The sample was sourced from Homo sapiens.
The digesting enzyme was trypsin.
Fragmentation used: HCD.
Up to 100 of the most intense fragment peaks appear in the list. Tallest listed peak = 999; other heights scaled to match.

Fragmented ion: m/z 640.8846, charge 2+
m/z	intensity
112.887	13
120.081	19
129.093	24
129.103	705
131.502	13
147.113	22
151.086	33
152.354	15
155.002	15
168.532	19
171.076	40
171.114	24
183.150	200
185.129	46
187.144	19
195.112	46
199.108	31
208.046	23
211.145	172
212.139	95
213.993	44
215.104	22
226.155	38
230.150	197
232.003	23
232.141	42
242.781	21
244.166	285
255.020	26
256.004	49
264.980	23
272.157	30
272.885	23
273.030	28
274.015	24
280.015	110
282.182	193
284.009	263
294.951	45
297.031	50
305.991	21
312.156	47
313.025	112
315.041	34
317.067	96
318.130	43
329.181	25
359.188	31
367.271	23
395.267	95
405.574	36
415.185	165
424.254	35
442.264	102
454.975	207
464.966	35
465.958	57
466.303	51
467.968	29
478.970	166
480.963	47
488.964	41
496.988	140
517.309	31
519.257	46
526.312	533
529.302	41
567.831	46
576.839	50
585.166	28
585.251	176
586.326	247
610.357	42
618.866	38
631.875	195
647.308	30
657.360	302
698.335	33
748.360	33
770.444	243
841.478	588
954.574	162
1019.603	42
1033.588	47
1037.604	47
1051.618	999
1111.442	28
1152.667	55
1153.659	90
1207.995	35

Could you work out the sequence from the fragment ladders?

The precursor, m/z 640.8846 with charge state 2+, has neutral mass 1279.755 Da.

In the y series, reading runs from the C-terminus and begins at water plus a proton (19.018):
y1 147.113: +128.095 = K
y2 244.166: +97.053 = P
y4 442.264: +198.098 = a gap consistent with P + T
y5 529.302: +87.038 = S
y6 586.326: +57.024 = G
y7 657.360: +71.034 = A
y8 770.444: +113.084 = L/I
y9 841.478: +71.034 = A
y10 954.574: +113.096 = L/I
y11 1051.618: +97.044 = P
y12 1152.667: +101.049 = T
MH+ exceeds the last y ion by 128.09, corresponding to K

Reading from the N-terminal end, the b series starts at a proton (1.007):
b2 230.150: +229.143 = a gap consistent with K + T
b ion 1037.604: +807.454 = a stretch that the mass alone does not identify
Going from the last b ion to the whole peptide (MH+ minus water): 225.15 = a gap consistent with K + P

The steps fix KTPLALAGS[198.098]PK, where a mass stands for residues that they leave open. Mass does not tell L from I, so L stands for either.

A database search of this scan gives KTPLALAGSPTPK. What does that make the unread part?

PT weighs 198.100, for the gap of 198.098.
Peptide mass: 1279.750 Da (calculated).

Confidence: 99%
Marked peaks: 129.103 is y1-H2O+ | 147.113 is y1+ | 171.114 is TP-CO internal | 183.150 is PL-CO internal | 185.129 is LA internal | 199.108 is TP internal | 211.145 is PL internal | 212.139 is b2-H2O+ | 226.155 is y2-H2O+ | 230.150 is b2+ | 244.166 is y2+ | 282.182 is PLA internal | 329.181 is y7++ | 395.267 is PLAL internal | 424.254 is y4-H2O+ | 442.264 is y4+ | 466.303 is PLALA internal | 517.309 is y11-H2O++ | 526.312 is y11++ | 529.302 is y5+ | 567.831 is b12++ | 576.839 is y12++ | 586.326 is y6+ | 631.875 is precursor-H2O++ | 657.360 is y7+ | 770.444 is y8+ | 841.478 is y9+ | 954.574 is y10+ | 1019.603 is b11-H2O+ | 1037.604 is b11+ | 1051.618 is y11+ | 1152.667 is y12+